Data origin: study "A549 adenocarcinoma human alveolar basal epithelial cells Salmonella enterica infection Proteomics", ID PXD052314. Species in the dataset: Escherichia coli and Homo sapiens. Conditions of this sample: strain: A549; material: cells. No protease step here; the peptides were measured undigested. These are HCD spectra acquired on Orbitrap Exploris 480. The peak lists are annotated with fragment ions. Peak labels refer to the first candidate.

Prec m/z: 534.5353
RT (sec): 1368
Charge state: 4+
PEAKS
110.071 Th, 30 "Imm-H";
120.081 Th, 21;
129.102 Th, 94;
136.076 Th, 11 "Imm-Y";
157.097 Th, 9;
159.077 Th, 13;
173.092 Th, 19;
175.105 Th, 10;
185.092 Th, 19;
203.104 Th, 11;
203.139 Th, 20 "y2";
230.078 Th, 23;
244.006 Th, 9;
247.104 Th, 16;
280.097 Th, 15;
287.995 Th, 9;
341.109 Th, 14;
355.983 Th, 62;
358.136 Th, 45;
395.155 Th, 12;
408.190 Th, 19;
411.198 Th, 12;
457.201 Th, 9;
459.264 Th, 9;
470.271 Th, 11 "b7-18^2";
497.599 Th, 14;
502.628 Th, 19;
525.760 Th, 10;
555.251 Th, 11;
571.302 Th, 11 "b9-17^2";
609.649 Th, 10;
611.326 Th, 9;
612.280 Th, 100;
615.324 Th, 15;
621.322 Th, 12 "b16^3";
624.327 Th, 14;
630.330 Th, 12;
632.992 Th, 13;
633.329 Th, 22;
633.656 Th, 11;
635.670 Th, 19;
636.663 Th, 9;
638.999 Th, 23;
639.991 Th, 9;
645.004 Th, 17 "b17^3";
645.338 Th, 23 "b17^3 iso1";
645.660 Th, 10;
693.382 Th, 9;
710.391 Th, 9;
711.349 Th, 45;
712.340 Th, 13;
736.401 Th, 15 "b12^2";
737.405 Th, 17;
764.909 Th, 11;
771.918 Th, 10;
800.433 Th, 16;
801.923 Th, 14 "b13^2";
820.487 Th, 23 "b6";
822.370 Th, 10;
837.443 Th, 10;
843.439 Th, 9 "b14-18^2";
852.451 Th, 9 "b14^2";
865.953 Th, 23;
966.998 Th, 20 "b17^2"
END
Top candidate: RLKMYKHSNNKAMTTGAIA
Est. probability: 90%
Other possibilities: none
Molecular formula: C91H155N29O26S2; Precursor mass error: -0.9 ppm; Intensity explained: 19%; Backbone bonds with an ion: 6 of 18; Organism: Homo sapiens; Observed mass: 2134.112 Da; Order not shown by the fragments: R1-K6, H7-A12, T15-G16, I18-A19